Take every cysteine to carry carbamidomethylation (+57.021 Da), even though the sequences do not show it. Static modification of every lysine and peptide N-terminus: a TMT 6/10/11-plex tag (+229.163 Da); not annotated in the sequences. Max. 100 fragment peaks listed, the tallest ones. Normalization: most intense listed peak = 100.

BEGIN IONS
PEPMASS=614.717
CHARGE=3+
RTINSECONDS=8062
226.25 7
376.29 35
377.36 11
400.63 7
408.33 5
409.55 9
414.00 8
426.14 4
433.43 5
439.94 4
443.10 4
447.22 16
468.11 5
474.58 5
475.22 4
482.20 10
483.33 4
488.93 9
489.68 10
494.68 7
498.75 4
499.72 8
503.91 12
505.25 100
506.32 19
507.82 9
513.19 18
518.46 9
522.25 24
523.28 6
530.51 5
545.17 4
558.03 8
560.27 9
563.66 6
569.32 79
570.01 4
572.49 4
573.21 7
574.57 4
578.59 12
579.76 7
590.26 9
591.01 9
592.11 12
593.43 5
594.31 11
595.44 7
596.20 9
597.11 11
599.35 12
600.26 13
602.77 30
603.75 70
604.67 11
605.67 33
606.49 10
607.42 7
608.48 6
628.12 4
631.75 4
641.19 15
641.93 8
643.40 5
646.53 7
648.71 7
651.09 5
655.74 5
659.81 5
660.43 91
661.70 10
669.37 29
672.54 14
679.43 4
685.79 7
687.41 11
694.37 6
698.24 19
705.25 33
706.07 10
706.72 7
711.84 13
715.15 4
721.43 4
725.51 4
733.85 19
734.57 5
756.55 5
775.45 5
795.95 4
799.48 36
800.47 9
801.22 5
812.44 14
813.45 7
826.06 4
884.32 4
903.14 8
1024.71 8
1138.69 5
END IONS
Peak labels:
y(1) +K	376.29
y(2) +E	505.25
y(4) +SL	705.25
y(7)(2+) +PQL	522.25
b(4)	698.24
b(5) +T	799.48
b(10)(2+)	669.37
b(11)(2+) +E	733.85
y(3)-H2O	600.26
y(4)-H2O	687.41
b(7)-H2O(2+)	503.91
b(8)-H2O(2+)	560.27
b(9)-H2O(2+)	603.75
b(10)-H2O(2+)	660.43
b(7)(2+) or y(7)-H2O(2+)	513.19
b(3) or b(8)(2+)	569.32
y(1) iso1	377.36
y(2) iso1	506.32
y(4) iso1	706.07
b(5) iso1	800.47
Ranking:
1) LLLETPQLSLEK - 99%
Molecular formula: C79[13C]8H150N16[15N]2O24
Calculated monoisotopic mass: 1841.1279 Da
Share of listed intensity explained: 51%
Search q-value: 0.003
Species: Paratrimastix pyriformis
Measured neutral mass: 1841.129 Da
Stretches of unproven order: L1-E4, P6-L8, S9-L10

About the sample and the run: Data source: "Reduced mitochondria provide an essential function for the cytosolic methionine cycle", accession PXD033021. In terms of species, the sample is from Paratrimastix pyriformis. Recorded for this sample: material: cells; tmt channels: differential centrifugation subcellular fractions (LOPIT). Digest: trypsin. Tandem mass spectra were obtained on Orbitrap Fusion by means of CID fragmentation. Fragment tolerance: 0.5 m/z.